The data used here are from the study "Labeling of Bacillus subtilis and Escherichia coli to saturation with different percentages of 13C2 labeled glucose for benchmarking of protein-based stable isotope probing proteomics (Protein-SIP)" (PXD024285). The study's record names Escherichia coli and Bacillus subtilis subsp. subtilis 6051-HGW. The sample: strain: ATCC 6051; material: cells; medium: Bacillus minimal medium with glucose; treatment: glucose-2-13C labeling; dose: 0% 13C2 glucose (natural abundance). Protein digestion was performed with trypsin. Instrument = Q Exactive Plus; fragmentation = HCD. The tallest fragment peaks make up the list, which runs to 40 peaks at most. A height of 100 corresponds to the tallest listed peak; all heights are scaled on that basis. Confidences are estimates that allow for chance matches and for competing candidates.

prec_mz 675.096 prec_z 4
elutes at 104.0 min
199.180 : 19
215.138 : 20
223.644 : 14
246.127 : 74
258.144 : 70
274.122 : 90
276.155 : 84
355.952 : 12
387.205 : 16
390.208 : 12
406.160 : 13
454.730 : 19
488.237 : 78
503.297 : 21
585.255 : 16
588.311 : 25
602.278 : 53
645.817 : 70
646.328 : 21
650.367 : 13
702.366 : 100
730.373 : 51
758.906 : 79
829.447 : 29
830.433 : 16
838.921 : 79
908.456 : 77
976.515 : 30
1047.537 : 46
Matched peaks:
y2	276.155
y4	488.237
y5	602.278
y6	730.373
y7	829.447
y8	976.515
y9	1047.537
y10(2+)	588.311
y11(2+)	645.817
y12(2+)	702.366
y13(2+)	758.906
y14(2+)	838.921
b4	503.297
b5	650.367
b6(2+)	390.208
b7	908.456
b7(2+)	454.730
y2-H2O	258.144
y5-NH3	585.255
internal-IC[Carbamidomethyl]-CO	246.127
internal-IC[Carbamidomethyl]	274.122
internal-IC[Carbamidomethyl]L	387.205
internal-FEE	406.160
Peptide call: LNKFFEEIC[Carbamidomethyl]LLDQAFVKNPDEK
Conf.: 0.99
PTMs: carbamidomethylation on C9 | Molecular formula: C123H189N29O37S | Share of listed intensity explained: 92% | Bond coverage: 16 of 21 | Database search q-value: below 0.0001 | Species: Bacillus subtilis | Neutral mass: 2696.355 Da | Residues whose order the peaks leave open: L1-F4, P19-D20, E21-K22